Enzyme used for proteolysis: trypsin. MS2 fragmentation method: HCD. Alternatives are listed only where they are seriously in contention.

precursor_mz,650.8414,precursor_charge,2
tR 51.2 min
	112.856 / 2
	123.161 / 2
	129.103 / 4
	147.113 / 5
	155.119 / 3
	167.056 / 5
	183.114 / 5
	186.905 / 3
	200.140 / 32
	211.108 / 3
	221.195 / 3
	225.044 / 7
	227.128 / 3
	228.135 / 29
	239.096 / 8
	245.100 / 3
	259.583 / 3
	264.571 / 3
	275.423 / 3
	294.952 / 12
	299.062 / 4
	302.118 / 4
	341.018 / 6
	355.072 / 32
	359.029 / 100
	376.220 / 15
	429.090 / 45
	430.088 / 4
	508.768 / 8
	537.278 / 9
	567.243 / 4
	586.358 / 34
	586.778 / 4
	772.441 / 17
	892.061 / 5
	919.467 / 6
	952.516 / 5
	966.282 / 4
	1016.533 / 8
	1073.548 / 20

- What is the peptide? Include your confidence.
  NLGPM[Oxidation]WPITQK
Reliability: secure, 99%

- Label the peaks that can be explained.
  * 586.358 = y(5)
* 200.140 = a(2)
* 228.135 = b(2)
* 1073.548 = y(9)
* 772.441 = y(6)
* 376.220 = y(3)
* 537.278 = y(9)++
* 508.768 = y(8)++
* 1016.533 = y(8)
* 919.467 = y(7)
* 147.113 = y(1)
* 302.118 = int(GPM[Oxidation])
* 129.103 = y(1)-H2O
* 211.108 = b(2)-NH3

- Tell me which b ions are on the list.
  b2.

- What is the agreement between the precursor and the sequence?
  Theory gives m/z 650.8395; the error is then +2.8 ppm.

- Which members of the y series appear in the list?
  y1, y3, y5, y6, y7, y8 and y9.

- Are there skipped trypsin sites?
  No site was missed.